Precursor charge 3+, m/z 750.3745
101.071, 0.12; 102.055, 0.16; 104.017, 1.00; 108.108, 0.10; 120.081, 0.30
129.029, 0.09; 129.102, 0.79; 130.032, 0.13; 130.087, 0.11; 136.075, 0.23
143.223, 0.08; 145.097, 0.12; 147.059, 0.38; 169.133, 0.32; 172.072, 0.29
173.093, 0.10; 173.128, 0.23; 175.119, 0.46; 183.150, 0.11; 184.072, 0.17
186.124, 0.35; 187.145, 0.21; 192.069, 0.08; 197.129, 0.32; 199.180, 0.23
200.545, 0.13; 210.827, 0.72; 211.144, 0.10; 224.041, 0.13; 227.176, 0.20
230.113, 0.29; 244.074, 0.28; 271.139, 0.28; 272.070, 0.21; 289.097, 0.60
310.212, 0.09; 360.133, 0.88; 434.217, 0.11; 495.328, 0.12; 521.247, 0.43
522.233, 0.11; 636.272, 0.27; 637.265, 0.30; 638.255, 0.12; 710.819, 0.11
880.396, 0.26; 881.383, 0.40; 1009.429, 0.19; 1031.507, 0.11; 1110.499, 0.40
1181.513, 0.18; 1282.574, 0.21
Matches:
1. C[+71.0371]NALGKPVITATQ[+0.9840]MLDSMQR (likely, 80%)
Explained peaks:
101.071, 0.12 (immonium Q); 102.055, 0.16 (?); 104.017, 1.00 (?); 108.108, 0.10 (?); 120.081, 0.30 (?)
129.029, 0.09 (?); 129.102, 0.79 (?); 130.032, 0.13 (?); 130.087, 0.11 (?); 136.075, 0.23 (?)
143.223, 0.08 (?); 145.097, 0.12 (?); 147.059, 0.38 (a1); 169.133, 0.32 (?); 172.072, 0.29 (?)
173.093, 0.10 (?); 173.128, 0.23 (?); 175.119, 0.46 (y1); 183.150, 0.11 (?); 184.072, 0.17 (?)
186.124, 0.35 (?); 187.145, 0.21 (?); 192.069, 0.08 (?); 197.129, 0.32 (?); 199.180, 0.23 (?)
200.545, 0.13 (?); 210.827, 0.72 (?); 211.144, 0.10 (?); 224.041, 0.13 (?); 227.176, 0.20 (?)
230.113, 0.29 (?); 244.074, 0.28 (?); 271.139, 0.28 (?); 272.070, 0.21 (b2-NH3); 289.097, 0.60 (b2)
310.212, 0.09 (int PVI); 360.133, 0.88 (b3); 434.217, 0.11 (y3); 495.328, 0.12 (?); 521.247, 0.43 (y4)
522.233, 0.11 (?); 636.272, 0.27 (y5); 637.265, 0.30 (?); 638.255, 0.12 (?); 710.819, 0.11 (?)
880.396, 0.26 (y7); 881.383, 0.40 (?); 1009.429, 0.19 (y8); 1031.507, 0.11 (?); 1110.499, 0.40 (y9)
1181.513, 0.18 (y10); 1282.574, 0.21 (y11)

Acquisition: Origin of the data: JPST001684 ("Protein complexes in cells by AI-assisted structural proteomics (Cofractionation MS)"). Species sampled: Bacillus subtilis subsp. subtilis str. 168. Sample conditions: strain: 168. Digested with trypsin. Instrument of acquisition: Q Exactive.